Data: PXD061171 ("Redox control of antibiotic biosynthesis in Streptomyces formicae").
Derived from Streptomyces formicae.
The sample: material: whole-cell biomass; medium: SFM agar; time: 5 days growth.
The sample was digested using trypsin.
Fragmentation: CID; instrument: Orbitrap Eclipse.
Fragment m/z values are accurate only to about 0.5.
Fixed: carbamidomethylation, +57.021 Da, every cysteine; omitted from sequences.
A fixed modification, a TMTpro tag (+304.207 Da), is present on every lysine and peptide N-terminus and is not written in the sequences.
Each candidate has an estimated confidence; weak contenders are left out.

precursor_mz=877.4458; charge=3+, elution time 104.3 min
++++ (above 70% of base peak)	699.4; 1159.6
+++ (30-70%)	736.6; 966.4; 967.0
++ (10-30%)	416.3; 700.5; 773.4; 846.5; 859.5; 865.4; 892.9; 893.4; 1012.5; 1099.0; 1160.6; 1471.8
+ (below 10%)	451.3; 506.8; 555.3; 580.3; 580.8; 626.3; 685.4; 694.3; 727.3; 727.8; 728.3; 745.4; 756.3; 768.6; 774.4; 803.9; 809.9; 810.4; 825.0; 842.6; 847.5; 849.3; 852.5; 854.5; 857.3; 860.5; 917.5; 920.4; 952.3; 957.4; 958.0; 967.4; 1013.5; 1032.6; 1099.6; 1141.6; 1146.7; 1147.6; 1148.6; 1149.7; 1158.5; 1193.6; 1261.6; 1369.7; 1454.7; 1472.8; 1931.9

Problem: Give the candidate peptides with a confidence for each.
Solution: ASSWEFFPLDNDAFPSVGLAR
Match confidence: near certain

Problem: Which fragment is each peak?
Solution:
416.3 y4
699.4 y7
846.5 y8
917.5 y9
1032.6 y10
1146.7 y11
1261.6 y12
1471.8 y14
736.6 y14++
809.9 y15++
865.4 b5
1012.5 b6
1159.6 b7
580.3 b7++
1369.7 b9
892.9 b13++
1931.9 b14
966.4 b14++
1454.7 y14-NH3
1141.6 b7-H2O
957.4 b14-H2O++
1099.0 b17-H2O++
700.5 y7 isotope
1013.5 b6 isotope
1147.6 y11 isotope
1160.6 b7 isotope
1472.8 y14 isotope

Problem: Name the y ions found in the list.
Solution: y4, y7, y8, y9, y10, y11, y12, y14 and y15.